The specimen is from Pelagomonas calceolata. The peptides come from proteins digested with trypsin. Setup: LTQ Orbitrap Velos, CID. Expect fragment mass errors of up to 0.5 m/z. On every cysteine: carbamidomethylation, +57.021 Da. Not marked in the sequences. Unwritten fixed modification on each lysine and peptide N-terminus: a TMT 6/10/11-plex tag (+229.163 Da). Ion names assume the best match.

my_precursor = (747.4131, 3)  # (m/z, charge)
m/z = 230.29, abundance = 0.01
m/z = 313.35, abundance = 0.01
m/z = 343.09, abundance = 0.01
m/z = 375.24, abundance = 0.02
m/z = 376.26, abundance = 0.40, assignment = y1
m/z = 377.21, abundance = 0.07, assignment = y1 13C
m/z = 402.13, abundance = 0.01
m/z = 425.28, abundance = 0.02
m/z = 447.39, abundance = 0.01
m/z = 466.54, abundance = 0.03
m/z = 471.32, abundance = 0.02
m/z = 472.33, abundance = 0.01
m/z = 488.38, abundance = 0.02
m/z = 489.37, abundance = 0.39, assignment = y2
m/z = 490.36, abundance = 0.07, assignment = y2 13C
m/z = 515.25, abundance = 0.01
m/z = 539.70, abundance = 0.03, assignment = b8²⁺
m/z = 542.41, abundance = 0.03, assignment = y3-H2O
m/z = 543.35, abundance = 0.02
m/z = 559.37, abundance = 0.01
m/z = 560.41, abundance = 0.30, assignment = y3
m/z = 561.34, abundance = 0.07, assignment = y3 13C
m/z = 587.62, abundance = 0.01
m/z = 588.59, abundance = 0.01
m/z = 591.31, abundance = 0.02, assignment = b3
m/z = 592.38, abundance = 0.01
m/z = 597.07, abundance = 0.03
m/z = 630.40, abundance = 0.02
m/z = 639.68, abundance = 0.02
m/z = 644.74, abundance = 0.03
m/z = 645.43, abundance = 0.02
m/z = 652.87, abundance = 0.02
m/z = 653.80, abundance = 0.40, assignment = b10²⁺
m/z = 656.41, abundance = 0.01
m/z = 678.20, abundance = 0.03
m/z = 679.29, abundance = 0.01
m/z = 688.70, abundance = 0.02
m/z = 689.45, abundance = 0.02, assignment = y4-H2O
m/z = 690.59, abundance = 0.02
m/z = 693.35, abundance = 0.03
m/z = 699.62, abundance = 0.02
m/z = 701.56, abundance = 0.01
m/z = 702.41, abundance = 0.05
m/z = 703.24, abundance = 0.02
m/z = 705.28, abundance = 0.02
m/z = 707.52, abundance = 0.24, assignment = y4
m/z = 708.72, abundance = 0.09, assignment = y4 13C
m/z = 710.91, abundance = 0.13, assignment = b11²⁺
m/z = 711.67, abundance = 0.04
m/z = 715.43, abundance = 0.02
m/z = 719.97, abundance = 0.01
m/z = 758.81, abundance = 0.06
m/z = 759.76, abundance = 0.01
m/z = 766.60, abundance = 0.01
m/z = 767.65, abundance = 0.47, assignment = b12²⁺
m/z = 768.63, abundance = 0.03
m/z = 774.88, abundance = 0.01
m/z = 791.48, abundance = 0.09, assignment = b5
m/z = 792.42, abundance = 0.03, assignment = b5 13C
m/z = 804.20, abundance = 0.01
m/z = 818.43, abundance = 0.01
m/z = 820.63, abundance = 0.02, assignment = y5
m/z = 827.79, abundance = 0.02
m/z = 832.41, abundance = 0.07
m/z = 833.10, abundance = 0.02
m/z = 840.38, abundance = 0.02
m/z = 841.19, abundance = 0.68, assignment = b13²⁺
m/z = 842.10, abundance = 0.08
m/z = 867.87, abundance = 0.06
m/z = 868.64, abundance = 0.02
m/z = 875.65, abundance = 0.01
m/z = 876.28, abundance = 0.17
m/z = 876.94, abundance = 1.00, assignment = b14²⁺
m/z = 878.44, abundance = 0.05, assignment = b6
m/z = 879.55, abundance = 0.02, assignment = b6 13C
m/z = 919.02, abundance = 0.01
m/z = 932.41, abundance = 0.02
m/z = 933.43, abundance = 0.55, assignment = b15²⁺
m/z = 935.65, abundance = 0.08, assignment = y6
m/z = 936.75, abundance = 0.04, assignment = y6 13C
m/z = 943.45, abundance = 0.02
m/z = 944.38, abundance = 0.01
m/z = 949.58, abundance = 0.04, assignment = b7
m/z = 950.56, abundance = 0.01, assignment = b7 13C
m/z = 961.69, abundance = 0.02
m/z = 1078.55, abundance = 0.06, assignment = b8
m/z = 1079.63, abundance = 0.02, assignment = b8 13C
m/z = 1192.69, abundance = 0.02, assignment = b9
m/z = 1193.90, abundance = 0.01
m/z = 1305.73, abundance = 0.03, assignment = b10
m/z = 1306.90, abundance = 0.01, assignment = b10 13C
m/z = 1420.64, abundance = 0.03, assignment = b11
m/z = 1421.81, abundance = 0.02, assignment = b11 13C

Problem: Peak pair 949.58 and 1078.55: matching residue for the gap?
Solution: A gap of 128.97 fits glutamate (E), residue mass 129.04.

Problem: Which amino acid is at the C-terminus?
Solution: Lysine (K)

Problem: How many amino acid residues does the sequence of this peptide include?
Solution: The peptide has 16 residues.

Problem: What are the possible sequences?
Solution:
* TMESLSAENIDLFALK: 0.99